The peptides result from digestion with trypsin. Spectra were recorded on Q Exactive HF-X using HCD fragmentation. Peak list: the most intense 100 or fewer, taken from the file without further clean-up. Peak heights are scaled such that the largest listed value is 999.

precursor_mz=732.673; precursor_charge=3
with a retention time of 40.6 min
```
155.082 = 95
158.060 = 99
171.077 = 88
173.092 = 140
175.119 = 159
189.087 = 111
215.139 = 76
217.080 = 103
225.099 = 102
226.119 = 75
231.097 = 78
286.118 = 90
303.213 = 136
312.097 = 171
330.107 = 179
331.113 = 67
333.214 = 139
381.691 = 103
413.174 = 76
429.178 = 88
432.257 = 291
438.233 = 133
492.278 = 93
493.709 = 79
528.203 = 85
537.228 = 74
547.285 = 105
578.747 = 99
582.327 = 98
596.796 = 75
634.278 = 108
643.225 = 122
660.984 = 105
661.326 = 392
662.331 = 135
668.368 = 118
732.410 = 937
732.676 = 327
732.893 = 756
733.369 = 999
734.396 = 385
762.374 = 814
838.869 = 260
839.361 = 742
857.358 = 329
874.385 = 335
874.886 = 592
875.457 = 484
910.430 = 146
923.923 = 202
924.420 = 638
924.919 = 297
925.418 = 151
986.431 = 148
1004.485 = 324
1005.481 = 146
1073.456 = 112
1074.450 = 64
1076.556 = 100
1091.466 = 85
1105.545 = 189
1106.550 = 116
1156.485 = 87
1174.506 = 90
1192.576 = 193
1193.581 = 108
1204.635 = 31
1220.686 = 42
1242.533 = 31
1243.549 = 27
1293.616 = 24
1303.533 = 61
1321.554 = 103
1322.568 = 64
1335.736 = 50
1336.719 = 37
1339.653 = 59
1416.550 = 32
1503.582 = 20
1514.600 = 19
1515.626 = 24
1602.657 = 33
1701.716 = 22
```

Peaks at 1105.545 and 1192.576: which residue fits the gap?
The peaks are 87.031 apart, matching serine (S) with residue mass 87.032.

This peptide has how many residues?
Residues: 19.

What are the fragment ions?
189.087: a2
215.139: LT internal
217.080: b2
225.099: SH internal
231.097: TE internal
303.213: y2
381.691: y6++
429.178: b8++
432.257: y3
438.233: y7++
493.709: b9-H2O++
528.203: b5
537.228: b10-H2O++
547.285: y4
596.796: y10++
643.225: b6
661.326: y5
662.331: y5 M+1
732.676: precursor+++
762.374: y6
839.361: b8-H2O
857.358: b8
875.457: y7
986.431: b9-H2O
1004.485: y8
1005.481: y8 M+1
1073.456: b10-H2O
1074.450: b10-H2O M+1
1091.466: b10
1105.545: y9
1106.550: y9 M+1
1174.506: b11-H2O
1192.576: y10
1193.581: y10 M+1
1303.533: b12-H2O
1321.554: b12
1322.568: b12 M+1
1339.653: y11

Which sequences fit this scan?
SESHSDLTFSTELTNDERK [high, 99%]

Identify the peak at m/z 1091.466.
Ion: b10. m/z: 1091.466. Corresponds to the first 10 residues (SESHSDLTFS), charge 1+.

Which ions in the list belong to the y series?
y2, y3, y4, y5, y6, y7, y8, y9, y10 and y11.